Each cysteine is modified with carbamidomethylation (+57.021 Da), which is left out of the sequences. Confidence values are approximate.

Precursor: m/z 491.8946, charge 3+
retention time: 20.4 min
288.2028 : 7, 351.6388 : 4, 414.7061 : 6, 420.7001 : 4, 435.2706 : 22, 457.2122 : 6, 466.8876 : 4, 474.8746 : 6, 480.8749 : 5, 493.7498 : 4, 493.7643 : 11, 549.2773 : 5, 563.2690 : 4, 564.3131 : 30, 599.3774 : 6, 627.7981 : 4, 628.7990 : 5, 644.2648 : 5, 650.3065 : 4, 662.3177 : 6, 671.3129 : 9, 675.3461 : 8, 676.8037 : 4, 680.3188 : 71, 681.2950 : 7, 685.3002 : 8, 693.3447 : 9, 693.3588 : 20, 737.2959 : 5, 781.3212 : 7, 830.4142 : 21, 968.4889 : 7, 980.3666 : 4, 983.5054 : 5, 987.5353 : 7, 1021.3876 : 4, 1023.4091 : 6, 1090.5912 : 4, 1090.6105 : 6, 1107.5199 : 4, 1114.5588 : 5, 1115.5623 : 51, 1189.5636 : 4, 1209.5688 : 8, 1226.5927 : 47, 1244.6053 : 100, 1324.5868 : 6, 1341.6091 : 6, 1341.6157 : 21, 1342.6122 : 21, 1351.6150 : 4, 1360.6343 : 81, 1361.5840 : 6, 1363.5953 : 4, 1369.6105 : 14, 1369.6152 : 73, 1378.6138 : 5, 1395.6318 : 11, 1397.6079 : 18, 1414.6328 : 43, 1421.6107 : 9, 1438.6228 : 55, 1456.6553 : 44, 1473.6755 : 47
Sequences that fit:
* NDEERHEEFIR 99%
Modifications: none
Formula: C61H92N20O23
Calculated mass: 1472.6644 Da
Error: -1.7 ppm
Share of listed intensity explained: 49%
Bonds covered: 9 of 10
Organism: Chryseobacterium nematophagum
Order not shown by the fragments: I10-R11
Fragment annotation: 1244.6053 [y9]; 680.3188 [y10++]; 1115.5623 [y8]; 1473.6755 [prec]; 1226.5927 [y9-H2O]; 564.3131 [y4]; 435.2706 [y3]; 1342.6122 [y10-NH3]; 1341.6157 [y10-H2O]; 830.4142 [y6]; 693.3588 [y5]; 493.7643 [y7++]; 671.3129 [y10-H2O++]; 675.3461 [y5-H2O]; 288.2028 [y2]; 781.3212 [b6]; 644.2648 [b5]; 549.2773 [y8-H2O++]; 1021.3876 [b8-H2O]

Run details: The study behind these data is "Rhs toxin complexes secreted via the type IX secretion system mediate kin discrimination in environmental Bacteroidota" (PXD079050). Material from Chryseobacterium nematophagum was analysed. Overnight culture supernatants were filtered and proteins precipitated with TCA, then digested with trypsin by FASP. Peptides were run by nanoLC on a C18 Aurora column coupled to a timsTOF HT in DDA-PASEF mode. The protein sample was treated with trypsin for digestion. Acquisition was done on timsTOF HT.